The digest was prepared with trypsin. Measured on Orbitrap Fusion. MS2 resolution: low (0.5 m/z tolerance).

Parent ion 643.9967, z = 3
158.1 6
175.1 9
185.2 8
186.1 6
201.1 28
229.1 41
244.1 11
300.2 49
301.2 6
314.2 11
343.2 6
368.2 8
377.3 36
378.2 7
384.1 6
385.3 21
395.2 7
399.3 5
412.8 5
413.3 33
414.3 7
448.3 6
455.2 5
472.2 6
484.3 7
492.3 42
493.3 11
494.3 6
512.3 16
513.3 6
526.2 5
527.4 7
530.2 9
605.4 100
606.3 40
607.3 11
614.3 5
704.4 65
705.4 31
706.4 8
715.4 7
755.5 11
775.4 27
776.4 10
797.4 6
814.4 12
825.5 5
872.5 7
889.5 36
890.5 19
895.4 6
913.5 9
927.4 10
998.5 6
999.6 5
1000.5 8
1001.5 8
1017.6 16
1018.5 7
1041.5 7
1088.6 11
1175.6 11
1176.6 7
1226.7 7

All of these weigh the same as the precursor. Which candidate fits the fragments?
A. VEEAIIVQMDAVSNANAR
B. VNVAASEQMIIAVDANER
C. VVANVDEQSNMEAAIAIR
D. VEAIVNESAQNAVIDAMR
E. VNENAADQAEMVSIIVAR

The answer is D.

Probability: 0.99
Explained peaks: 158.1 -> y1-17, 175.1 -> y1, 201.1 -> a2, 229.1 -> b2, 300.2 -> b3, 377.3 -> y3, 378.2 -> y3 iso1, 385.3 -> a4, 395.2 -> b4-18, 413.3 -> b4, 414.3 -> b4 iso1, 448.3 -> b9-18^2+, 484.3 -> a5, 492.3 -> y4, 493.3 -> y4 iso1, 512.3 -> b5, 513.3 -> b5 iso1, 605.4 -> y5, 606.3 -> y5 iso1, 704.4 -> y6, 705.4 -> y6 iso1, 755.5 -> b7, 775.4 -> y7, 776.4 -> y7 iso1, 814.4 -> a8, 825.5 -> b8-17, 872.5 -> y8-17, 889.5 -> y8, 890.5 -> y8 iso1, 895.4 -> b9-18, 913.5 -> b9, 1000.5 -> y9-17, 1017.6 -> y9, 1018.5 -> y9 iso1, 1041.5 -> b10, 1088.6 -> y10, 1175.6 -> y11, 1176.6 -> y11 iso1, 1226.7 -> b12